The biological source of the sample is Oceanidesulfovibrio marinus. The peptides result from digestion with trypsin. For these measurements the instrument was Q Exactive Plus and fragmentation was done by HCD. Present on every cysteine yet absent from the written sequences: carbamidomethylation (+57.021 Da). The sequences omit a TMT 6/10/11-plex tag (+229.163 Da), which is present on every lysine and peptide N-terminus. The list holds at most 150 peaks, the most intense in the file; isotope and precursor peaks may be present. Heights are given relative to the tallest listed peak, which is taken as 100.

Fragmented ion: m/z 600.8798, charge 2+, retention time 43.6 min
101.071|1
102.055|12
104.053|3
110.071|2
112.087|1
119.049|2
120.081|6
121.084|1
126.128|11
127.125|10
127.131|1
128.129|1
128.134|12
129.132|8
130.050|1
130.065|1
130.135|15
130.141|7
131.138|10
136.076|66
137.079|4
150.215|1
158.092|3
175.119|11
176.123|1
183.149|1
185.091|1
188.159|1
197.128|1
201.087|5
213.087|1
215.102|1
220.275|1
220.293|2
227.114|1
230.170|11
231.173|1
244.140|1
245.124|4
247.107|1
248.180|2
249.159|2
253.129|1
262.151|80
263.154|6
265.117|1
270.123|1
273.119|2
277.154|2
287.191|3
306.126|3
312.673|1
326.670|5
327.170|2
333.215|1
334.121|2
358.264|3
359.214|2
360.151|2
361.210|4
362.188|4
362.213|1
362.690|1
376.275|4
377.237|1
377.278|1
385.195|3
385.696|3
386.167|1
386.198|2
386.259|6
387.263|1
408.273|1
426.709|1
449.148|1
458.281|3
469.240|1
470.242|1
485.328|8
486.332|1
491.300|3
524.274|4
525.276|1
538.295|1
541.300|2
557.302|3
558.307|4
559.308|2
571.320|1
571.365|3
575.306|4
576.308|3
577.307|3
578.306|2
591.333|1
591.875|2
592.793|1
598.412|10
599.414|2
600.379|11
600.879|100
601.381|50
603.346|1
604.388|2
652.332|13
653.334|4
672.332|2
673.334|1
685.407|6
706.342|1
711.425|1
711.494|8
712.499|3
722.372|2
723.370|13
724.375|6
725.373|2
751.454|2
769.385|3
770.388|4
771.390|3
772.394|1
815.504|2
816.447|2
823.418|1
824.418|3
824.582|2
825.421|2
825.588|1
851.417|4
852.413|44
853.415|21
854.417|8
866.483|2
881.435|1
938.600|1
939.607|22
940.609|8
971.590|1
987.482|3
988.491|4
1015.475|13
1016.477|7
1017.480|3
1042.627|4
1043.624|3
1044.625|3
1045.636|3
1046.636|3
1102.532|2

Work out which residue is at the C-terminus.
Arginine, symbol R.

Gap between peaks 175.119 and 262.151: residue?
gap=87.032; residue=serine (S); residue mass=87.032

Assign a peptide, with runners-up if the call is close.
GVVILLDSR [99%]

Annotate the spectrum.
175.119 y1, 262.151 y2, 603.346 y5, 815.504 y7, 287.191 b1, 386.259 b2, 485.328 b3, 598.412 b4, 711.494 b5, 824.582 b6, 939.607 b7, 158.092 y1-NH3, 244.140 y2-H2O, 245.124 y2-NH3, 360.151 y3-NH3, 358.264 a2, 591.875 prec-H2O²⁺, 600.879 prec²⁺, 112.087 imm. R-NH3, 230.170 intact tag, 126.128 reporter ion, 127.125 reporter ion, 127.131 reporter ion, 128.129 reporter ion, 128.134 reporter ion, 129.132 reporter ion, 130.135 reporter ion, 130.141 reporter ion, 131.138 reporter ion, 176.123 y1 M+1, 231.173 intact tag M+1, 263.154 y2 M+1, 387.263 b2 M+1, 486.332 b3 M+1, 599.414 b4 M+1, 601.381 prec²⁺ M+1, 712.499 b5 M+1, 825.588 b6 M+1, 940.609 b7 M+1

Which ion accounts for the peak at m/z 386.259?
What appears at m/z 386.259 is b2, namely the first 2 residues (GV), charge 1+.

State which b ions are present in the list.
b1, b2, b3, b4, b5, b6 and b7.

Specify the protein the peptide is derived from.
Probable GTP-binding protein EngB (engB, A0ABX6NBX5), residues 109 to 117.

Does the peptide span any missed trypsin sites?
None present.